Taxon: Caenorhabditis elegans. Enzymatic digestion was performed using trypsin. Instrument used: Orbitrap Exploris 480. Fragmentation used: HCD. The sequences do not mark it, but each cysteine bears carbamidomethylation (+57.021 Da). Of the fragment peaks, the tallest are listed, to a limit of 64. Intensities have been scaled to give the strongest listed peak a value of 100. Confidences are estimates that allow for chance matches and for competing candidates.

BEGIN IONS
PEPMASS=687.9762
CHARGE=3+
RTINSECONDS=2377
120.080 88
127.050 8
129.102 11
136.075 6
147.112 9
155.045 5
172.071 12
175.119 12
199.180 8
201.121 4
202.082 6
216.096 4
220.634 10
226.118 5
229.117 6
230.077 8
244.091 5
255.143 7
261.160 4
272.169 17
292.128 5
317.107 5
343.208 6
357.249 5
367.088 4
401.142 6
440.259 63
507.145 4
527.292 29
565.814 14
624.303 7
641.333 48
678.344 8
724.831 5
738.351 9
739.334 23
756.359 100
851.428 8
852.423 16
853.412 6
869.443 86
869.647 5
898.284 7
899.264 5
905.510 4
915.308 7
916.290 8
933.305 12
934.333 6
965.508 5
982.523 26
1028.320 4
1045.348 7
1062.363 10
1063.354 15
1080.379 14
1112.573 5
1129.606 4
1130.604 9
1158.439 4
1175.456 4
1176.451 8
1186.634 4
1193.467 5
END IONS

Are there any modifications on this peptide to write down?
None to report.

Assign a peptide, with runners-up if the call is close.
- GNNDSADDSGFLLDNSPAPR (prob. 0.99)

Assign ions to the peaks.
F immonium = 120.080 | b2-NH3 = 155.045 | b2 = 172.071 | y1 = 175.119 | internal LD-CO = 201.121 | internal NS = 202.082 | y4²⁺ = 220.634 | internal LD = 229.117 | internal ND = 230.077 | y2-NH3 = 255.143 | internal FL = 261.160 | y2 = 272.169 | internal SGF = 292.128 | internal NDS = 317.107 | y3 = 343.208 | b4 = 401.142 | y4 = 440.259 | y5 = 527.292 | y6-NH3 = 624.303 | y6 = 641.333 | y7-H2O = 738.351 | y7-NH3 = 739.334 | y7 = 756.359 | y8-H2O = 851.428 | y8-NH3 = 852.423 | y8 = 869.443 | b10-H2O = 915.308 | b10-NH3 = 916.290 | b10 = 933.305 | y9-NH3 = 965.508 | y9 = 982.523 | b11-H2O = 1062.363 | b11-NH3 = 1063.354 | b11 = 1080.379 | y10-NH3 = 1112.573 | y10 = 1129.606 | b12-H2O = 1175.456 | b12-NH3 = 1176.451 | y11 = 1186.634 | b12 = 1193.467

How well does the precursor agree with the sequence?
With a calculated m/z of 687.9751, the error comes to +1.6 ppm.

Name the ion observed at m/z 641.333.
The identity of the m/z 641.333 peak is y6: the last 6 residues (NSPAPR), charge 1+.